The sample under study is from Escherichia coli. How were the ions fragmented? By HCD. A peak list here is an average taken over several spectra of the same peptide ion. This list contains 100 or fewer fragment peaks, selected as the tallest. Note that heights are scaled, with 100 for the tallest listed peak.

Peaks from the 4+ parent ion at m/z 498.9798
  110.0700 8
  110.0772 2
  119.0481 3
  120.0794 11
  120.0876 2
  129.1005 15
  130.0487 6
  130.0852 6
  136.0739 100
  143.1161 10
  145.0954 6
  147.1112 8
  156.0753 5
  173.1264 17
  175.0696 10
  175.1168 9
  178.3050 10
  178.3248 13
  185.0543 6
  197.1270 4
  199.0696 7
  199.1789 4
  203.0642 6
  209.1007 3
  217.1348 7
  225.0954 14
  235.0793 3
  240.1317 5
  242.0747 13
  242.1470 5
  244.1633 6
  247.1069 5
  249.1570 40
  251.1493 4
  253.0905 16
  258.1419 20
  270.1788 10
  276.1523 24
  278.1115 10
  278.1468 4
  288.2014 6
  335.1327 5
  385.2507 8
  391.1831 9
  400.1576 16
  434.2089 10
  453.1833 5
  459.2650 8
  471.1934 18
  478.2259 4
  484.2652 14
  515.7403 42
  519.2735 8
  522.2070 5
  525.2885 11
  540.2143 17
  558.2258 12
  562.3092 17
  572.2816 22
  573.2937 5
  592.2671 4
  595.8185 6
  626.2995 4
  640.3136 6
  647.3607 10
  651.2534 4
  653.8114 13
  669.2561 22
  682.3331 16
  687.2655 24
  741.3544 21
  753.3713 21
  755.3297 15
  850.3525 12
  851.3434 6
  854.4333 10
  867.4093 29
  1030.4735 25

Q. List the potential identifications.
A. {"N[Deamidated]HFASEYIYNAYKDEK": 0.99}

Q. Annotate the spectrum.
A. 110.0700 -> imm. H, 120.0794 -> imm. F, 129.1005 -> y1-H2O, 130.0852 -> y1-NH3, 136.0739 -> imm. Y, 147.1112 -> y1, 225.0954 -> a2, 235.0793 -> b2-H2O, 253.0905 -> b2, 258.1419 -> y2-H2O, 276.1523 -> y2, 278.1115 -> int. YN, 335.1327 -> b6-H2O++, 400.1576 -> b3, 434.2089 -> y7++, 453.1833 -> b4-H2O, 471.1934 -> b4, 478.2259 -> int. AYKD, 515.7403 -> y8++, 519.2735 -> y4, 540.2143 -> b5-H2O, 558.2258 -> b5, 572.2816 -> y9++, 653.8114 -> y10++, 669.2561 -> b6-H2O, 682.3331 -> y5, 687.2655 -> b6, 753.3713 -> y6, 867.4093 -> y7, 1030.4735 -> y8

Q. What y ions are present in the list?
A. y1, y2, y4, y5, y6, y7, y8, y9 and y10.

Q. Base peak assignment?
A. The peak at m/z 136.0739 belongs to imm. Y, i.e. the immonium ion of tyrosine.

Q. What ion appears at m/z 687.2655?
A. m/z: 687.2655 | Ion: b6 | Description: the first 6 residues (NHFASE), charge 1+